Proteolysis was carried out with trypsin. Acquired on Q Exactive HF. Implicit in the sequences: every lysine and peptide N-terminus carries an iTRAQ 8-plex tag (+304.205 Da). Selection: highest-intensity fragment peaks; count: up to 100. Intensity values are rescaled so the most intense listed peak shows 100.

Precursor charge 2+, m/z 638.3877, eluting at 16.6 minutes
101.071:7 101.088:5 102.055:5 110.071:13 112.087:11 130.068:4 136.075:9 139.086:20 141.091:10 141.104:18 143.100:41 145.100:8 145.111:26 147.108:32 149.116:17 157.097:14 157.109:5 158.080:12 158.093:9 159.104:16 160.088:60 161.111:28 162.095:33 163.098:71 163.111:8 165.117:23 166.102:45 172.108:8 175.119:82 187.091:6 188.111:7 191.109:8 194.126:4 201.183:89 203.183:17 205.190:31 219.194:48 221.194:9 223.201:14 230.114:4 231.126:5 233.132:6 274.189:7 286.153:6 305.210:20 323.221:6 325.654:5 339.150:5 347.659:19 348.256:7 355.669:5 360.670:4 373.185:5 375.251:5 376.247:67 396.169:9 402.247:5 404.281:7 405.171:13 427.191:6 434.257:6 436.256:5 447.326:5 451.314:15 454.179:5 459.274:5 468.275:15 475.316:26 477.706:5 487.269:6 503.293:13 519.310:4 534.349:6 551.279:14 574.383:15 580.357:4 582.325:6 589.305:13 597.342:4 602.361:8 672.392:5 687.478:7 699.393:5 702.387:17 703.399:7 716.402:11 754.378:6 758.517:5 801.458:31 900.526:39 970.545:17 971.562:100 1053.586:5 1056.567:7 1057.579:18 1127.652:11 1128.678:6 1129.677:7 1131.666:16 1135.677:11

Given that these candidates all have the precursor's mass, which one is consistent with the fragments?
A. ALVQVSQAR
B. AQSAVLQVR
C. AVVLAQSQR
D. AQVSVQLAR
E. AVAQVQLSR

The peptide is AVVLAQSQR (C). Series b and y, matched ions: 4 for A, 5 for B, 10 for C, 3 for D and 7 for E.

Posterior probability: 99%
Annotated peaks: Imm-Q at 101.071, Imm-R-17 at 112.087, y1-18 at 157.109, y1-17 at 158.093, y1 at 175.119, y2-17 at 286.153, whole tag at 305.210, a1 at 348.256, y3-17 at 373.185, b1 at 376.247, a2 at 447.326, b2 at 475.316, b3 at 574.383, y5 at 589.305, b4 at 687.478, y6 at 702.387, b5 at 758.517, y7 at 801.458, y8 at 900.526